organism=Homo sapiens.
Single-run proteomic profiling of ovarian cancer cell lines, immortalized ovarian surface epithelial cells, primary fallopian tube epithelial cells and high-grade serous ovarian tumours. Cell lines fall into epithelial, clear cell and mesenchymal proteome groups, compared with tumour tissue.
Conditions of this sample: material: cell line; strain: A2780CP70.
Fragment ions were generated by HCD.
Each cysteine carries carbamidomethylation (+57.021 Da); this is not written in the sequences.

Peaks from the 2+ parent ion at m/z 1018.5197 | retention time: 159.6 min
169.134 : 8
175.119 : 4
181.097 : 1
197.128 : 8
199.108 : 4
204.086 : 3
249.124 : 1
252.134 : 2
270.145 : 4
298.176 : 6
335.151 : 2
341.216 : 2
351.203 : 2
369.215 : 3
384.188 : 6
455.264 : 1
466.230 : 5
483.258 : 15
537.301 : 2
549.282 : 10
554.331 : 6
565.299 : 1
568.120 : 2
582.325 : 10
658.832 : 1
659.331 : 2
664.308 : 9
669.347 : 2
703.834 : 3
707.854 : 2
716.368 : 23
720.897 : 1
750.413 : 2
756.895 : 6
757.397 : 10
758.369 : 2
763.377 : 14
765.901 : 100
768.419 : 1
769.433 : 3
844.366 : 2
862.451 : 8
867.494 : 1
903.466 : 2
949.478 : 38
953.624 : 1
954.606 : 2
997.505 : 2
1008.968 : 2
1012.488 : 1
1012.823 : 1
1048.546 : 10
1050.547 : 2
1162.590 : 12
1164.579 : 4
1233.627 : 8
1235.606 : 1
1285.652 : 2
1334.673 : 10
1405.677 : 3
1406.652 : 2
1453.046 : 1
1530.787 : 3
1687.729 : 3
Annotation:
175.119 y1 +R
335.151 y2 +C
549.282 y4 +LT
664.308 y5 +D
763.377 y6 +V
862.451 y7 +V
949.478 y8 +S
1048.546 y9 +V
1162.590 y10 +N
1233.627 y11 +A
1334.673 y12 +T
716.368 y13^2 +P
1530.787 y14 +V
765.901 y14^2
658.832 y12-18^2
659.331 y12-17^2
707.854 y13-17^2
756.895 y14-18^2
169.134 int. VP-28
181.097 int. PT-18
197.128 int. VP
199.108 int. PT
252.134 int. PTA-18
270.145 int. PTA
298.176 int. VPT
369.215 int. VPTA
384.188 int. PTAN
483.258 int. PTANV
757.397 y14-18^2 isotope
Sequence: MAFRVPTANVSVVDLTCR, 90%
Modifications: only the fixed ones
Chemical formula: C87H146N26O26S2
Calculated mass: 2035.0343 Da
Precursor error: -4.6 ppm
Matched intensity: 80%
Bonds covered: 13 of 17
Protein's organism: Homo sapiens